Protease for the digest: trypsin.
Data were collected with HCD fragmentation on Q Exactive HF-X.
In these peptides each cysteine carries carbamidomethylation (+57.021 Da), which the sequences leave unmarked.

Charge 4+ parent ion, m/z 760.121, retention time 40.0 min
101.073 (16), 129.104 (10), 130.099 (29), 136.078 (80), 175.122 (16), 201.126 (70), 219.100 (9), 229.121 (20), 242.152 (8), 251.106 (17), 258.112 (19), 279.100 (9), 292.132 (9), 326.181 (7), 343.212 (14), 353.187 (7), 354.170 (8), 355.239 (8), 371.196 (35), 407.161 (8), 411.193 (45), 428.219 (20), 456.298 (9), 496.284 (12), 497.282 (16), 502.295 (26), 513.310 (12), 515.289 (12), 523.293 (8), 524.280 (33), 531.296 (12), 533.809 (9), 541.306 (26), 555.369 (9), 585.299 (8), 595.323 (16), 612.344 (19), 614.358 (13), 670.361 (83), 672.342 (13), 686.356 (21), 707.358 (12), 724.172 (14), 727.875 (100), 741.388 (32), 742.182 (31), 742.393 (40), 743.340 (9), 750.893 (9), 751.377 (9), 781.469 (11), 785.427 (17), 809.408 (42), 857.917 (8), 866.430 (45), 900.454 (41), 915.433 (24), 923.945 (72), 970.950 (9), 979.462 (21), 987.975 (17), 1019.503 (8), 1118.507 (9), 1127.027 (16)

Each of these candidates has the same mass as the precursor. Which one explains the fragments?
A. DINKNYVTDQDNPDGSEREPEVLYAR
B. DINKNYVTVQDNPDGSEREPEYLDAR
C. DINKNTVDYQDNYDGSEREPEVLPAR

Answer: C
Tally of matched b and y ions: 7 for A, 5 for B and 17 for C.

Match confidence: almost certain
Assigned peaks: Imm-Q = 101.07 | Imm-Y = 136.08 | y1 = 175.12 | a2 = 201.13 | b2 = 229.12 | internal DY-CO = 251.11 | internal DY = 279.10 | internal YQ = 292.13 | y3 = 343.21 | internal DYQ = 407.16 | y4 = 456.30 | y9^2+ = 533.81 | y5 = 555.37 | y12^2+ = 670.36 | b6 = 686.36 | y13^2+ = 727.88 | y7 = 781.47 | b7 = 785.43 | y14^2+ = 809.41 | y15-NH3^2+ = 857.92 | y15^2+ = 866.43 | b8 = 900.45 | y16-NH3^2+ = 915.43 | y16^2+ = 923.95 | y17-NH3^2+ = 979.46 | y17^2+ = 987.98 | y19-NH3^2+ = 1118.51 | y19^2+ = 1127.03